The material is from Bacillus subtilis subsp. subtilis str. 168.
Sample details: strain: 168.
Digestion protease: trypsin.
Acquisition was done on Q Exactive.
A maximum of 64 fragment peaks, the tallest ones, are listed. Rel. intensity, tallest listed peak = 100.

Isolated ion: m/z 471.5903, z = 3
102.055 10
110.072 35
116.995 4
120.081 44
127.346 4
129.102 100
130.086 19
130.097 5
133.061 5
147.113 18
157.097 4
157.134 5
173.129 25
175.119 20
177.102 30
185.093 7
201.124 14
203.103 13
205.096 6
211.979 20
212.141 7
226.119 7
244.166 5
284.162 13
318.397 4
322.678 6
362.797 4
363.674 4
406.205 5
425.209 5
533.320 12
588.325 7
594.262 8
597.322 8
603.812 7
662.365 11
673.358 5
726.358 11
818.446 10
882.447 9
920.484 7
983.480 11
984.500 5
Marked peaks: 147.11 y1 | 597.32 y4 | 726.36 y5 | 882.45 y7 | 983.48 y8 | 588.33 b6 | 129.10 y1-H2O | 130.09 y1-NH3 | 533.32 y4-CH4SO | 818.45 y7-CH4SO | 212.14 b2-H2O | 157.10 b3-H2O²⁺ | 102.06 immonium E | 120.08 immonium F
Match: KTTVTGVEM[Oxidation]FRK
Posterior probability: 0.99
Also possible: none found
Modified residues: oxidation on M9
Bonds covered: 6 of 11
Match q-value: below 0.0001
Protein: Elongation factor Tu (tuf, P33166)
Protein positions: 255-266
Taxon: Bacillus subtilis
Precursor neutral mass: 1411.749 Da
Order not fixed by the main ion series: K1-V4, M9-R11